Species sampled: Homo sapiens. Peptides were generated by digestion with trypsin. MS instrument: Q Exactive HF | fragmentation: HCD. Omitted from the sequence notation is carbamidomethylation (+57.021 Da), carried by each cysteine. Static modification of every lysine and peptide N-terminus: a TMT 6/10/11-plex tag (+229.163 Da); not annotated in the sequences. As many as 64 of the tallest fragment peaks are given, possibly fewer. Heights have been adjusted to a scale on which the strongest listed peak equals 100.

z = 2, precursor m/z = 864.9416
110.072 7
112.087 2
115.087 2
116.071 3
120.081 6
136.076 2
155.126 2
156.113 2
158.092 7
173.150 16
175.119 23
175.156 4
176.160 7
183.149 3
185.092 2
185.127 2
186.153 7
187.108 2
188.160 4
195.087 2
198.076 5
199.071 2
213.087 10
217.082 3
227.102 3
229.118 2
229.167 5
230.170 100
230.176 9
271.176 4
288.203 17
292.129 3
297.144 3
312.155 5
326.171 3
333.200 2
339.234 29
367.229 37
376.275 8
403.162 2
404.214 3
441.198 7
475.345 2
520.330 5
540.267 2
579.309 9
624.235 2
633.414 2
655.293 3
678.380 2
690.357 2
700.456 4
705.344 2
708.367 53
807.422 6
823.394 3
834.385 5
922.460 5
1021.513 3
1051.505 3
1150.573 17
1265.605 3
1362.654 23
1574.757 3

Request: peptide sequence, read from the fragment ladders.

Charge 2+ and m/z 864.9416 put the neutral mass of the precursor at 1727.869 Da.

Here is the y series, read from the C-terminus and starting from water plus a proton (19.018):
y1 175.119: +156.101 = R
y2 288.203: +113.084 = L/I
y 708.367: +420.164 = a gap, left open
y 823.394: +115.027 = D
y 922.460: +99.066 = V
y 1051.505: +129.045 = E
y 1150.573: +99.068 = V
y 1265.605: +115.032 = D
y 1362.654: +97.049 = P
From the last y ion to the whole peptide (MH+): 366.22 = H with the terminal +229.16

We read the b series from the N-terminus, starting from a proton (1.007):
b1 367.229: +366.222 = H with the terminal +229.16
b3 579.309: +212.080 = maybe D + P; order not shown
b4 678.380: +99.071 = V
b5 807.422: +129.042 = E
b7 1021.513: +214.091 = maybe D + V; order not shown

The steps fix HPDVEVD[420.164]LR, where a mass stands for residues that they leave open. Each L may be isoleucine.

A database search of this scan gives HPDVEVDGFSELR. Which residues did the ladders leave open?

420.164 = GFSE (calculated 420.164)
The peptide's calculated mass is 1727.868 Da.

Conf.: 99%
Interpreted peaks: 110.07 [imm. H], 112.09 [imm. R-NH3], 120.08 [imm. F], 158.09 [y1-NH3], 175.12 [y1], 185.09 [internal PD-CO], 199.07 [internal SE-H2O], 213.09 [internal PD], 217.08 [internal SE], 229.12 [internal VE], 230.17 [whole tag], 271.18 [y2-NH3], 288.20 [y2], 292.13 [internal GFS], 312.16 [internal PDV], 339.23 [a1], 367.23 [b1], 441.20 [internal PDVE], 540.27 [internal PDVEV], 579.31 [b3], 655.29 [internal PDVEVD], 678.38 [b4], 690.36 [y6-H2O], 708.37 [y6], 807.42 [b5], 823.39 [y7], 922.46 [y8], 1021.51 [b7], 1051.51 [y9], 1150.57 [y10], 1265.61 [y11], 1362.65 [y12]